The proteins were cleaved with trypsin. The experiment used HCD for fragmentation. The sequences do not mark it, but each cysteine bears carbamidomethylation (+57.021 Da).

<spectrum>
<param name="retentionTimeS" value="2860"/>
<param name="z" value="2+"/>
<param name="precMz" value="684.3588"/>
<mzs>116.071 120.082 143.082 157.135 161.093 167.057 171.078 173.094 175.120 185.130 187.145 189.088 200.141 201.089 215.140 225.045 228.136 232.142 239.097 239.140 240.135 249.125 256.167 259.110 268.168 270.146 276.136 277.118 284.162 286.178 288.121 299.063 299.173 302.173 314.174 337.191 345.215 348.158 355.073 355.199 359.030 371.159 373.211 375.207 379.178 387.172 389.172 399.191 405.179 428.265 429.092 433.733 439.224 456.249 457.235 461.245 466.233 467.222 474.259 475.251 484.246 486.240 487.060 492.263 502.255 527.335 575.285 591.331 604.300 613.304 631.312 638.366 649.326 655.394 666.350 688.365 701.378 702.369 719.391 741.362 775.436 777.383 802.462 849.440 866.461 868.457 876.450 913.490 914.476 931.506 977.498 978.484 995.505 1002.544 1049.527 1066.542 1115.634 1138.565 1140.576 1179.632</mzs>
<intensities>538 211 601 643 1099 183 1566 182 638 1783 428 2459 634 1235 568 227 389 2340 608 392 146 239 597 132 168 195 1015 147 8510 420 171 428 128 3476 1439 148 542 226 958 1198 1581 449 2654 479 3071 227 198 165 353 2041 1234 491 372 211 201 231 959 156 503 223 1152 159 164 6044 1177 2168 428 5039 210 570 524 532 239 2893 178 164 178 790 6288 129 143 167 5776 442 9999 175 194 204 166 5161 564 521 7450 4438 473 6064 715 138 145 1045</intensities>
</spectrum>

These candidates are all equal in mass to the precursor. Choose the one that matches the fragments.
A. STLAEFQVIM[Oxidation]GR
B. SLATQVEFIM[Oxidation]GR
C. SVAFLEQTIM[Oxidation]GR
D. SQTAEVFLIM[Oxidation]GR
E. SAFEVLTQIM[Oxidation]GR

A, i.e. STLAEFQVIM[Oxidation]GR.

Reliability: confident, 99%
Matched peaks: 120.082 imm F | 157.135 int LA-CO | 161.093 a2 | 171.078 b2-H2O | 173.094 int AE-CO | 175.120 y1 | 185.130 int LA | 187.145 int TL-CO | 189.088 b2 | 200.141 int QV-CO | 201.089 int AE | 215.140 int TL | 228.136 int QV | 232.142 y2 | 249.125 int EF-CO | 259.110 int EF-H2O | 268.168 int TLA-H2O | 276.136 int FQ | 277.118 int EF | 284.162 b3-H2O | 286.178 int TLA | 302.173 b3 | 314.174 int LAE | 345.215 a4 | 348.158 int AEF | 355.199 b4-H2O | 373.211 b4 | 375.207 int FQV | 379.178 y3 | 387.172 int EFQ-H2O | 405.179 int EFQ | 428.265 y4-CH4SO | 433.733 y7(2+) | 461.245 int LAEF | 474.259 a5 | 484.246 b5-H2O | 492.263 y4 | 502.255 b5 | 527.335 y5-CH4SO | 591.331 y5 | 631.312 b6-H2O | 649.326 b6 | 655.394 y6-CH4SO | 702.369 y6-NH3 | 719.391 y6 | 777.383 b7 | 802.462 y7-CH4SO | 849.440 y7-NH3 | 866.461 y7 | 876.450 b8 | 931.506 y8-CH4SO | 977.498 y8-H2O | 978.484 y8-NH3 | 995.505 y8 | 1002.544 y9-CH4SO | 1066.542 y9 | 1115.634 y10-CH4SO | 1179.632 y10